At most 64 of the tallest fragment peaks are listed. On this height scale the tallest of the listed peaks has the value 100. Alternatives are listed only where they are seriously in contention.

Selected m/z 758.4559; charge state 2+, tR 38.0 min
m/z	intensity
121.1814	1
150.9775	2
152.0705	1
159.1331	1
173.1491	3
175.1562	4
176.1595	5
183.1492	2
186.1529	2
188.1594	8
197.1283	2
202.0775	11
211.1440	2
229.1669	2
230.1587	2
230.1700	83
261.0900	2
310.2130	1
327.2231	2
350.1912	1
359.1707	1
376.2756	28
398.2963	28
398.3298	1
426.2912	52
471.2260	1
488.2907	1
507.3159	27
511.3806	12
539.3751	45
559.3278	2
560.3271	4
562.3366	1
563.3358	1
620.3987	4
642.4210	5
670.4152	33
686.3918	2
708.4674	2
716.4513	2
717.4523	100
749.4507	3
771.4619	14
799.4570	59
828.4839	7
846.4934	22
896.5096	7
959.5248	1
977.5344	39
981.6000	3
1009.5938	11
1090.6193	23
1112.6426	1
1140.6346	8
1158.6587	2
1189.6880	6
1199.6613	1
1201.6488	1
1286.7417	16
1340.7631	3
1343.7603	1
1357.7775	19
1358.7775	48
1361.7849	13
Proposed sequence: [TMT6plex]-PVIMEPIMK[TMT6plex] [secure]
Modifications: a TMT 6/10/11-plex tag on the N-terminus and a TMT 6/10/11-plex tag on K9
Monoisotopic mass: 1514.8970 Da
Cleavages seen: 8 of 8
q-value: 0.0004
Source protein: Elongation factor G (fusA, A0A1Z3W7D5)
Peak annotations:
376.2756	y1
507.3159	y2
620.3987	y3
717.4523	y4
846.4934	y5
977.5344	y6
1090.6193	y7
1189.6880	y8
327.2231	b1
426.2912	b2
539.3751	b3
670.4152	b4
799.4570	b5
896.5096	b6
1009.5938	b7
1140.6346	b8
828.4839	y5-H2O
959.5248	y6-H2O
398.2963	a2
511.3806	a3
642.4210	a4
771.4619	a5
981.6000	a7
1112.6426	a8
749.4507	precursor-H2O(2+)
183.1492	internal PI-CO
211.1440	internal PI
261.0900	internal ME
471.2260	internal IMEP
230.1700	whole tag

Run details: This one is from Chryseobacterium sp. P567. Sample details: strain: WX1; material: cells; time: 24 h; medium: doxycycline degradation medium. Enzymatic digestion was performed using trypsin. Instrument: Orbitrap Exploris 480, HCD.